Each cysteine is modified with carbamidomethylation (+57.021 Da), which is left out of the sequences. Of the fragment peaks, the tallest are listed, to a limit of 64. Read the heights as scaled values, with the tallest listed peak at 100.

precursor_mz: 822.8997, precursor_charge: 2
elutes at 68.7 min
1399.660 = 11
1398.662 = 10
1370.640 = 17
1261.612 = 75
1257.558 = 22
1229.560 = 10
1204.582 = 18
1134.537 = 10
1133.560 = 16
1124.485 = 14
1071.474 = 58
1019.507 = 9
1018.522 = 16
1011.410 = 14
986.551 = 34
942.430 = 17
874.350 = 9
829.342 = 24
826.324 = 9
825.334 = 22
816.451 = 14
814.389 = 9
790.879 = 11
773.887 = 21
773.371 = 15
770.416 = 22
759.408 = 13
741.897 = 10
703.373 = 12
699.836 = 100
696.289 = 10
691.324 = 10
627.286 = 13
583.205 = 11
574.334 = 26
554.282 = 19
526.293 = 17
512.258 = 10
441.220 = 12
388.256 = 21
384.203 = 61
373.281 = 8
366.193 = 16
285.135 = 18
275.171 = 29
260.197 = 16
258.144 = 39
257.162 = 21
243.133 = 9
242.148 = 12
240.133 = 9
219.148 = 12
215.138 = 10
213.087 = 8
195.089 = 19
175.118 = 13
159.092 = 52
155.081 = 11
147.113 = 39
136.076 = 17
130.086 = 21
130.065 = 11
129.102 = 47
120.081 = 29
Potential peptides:
* VFHGADSDIEWLQK (prob. 0.90)
PTMs: none | Calculated mass: 1643.7944 Da | Precursor error: -5.8 ppm | From protein: Exosome complex component 10 (EXOSC10, Q01780) | Precursor neutral mass: 1643.785 Da | Order taken from the database: S7-D8
Ion assignments: 120.08 Imm-F | 129.10 y1-H2O | 130.09 y1-NH3 | 147.11 y1 | 159.09 Imm-W | 195.09 int HG | 215.14 int IE-CO | 219.15 a2 | 242.15 int LQ | 243.13 int IE | 257.16 y2-H2O | 258.14 y2-NH3 | 275.17 y2 | 285.14 int FH | 366.19 b3-H2O | 384.20 b3 | 388.26 y3 | 441.22 b4 | 512.26 b5 | 574.33 y4 | 627.29 b6 | 691.32 y12-NH3²⁺ | 699.84 y12²⁺ | 703.37 y5 | 773.37 y13²⁺ | 814.39 prec-NH3²⁺ | 816.45 y6 | 829.34 b8 | 942.43 b9 | 1018.52 y8 | 1071.47 b10 | 1133.56 y9 | 1204.58 y10 | 1229.56 a11 | 1257.56 b11 | 1261.61 y11 | 1370.64 b12 | 1398.66 y12 | 1399.66 y12+i

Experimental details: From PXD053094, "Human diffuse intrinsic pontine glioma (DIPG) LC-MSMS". Organism of origin: Homo sapiens. The sample: material: anti-Flag immunoprecipitate from whole-cell lysate; extract: Flag affinity pull-down, SDS-PAGE gel bands. Proteins were cut into peptides with trypsin. How were the spectra acquired? On Q Exactive HF, using HCD.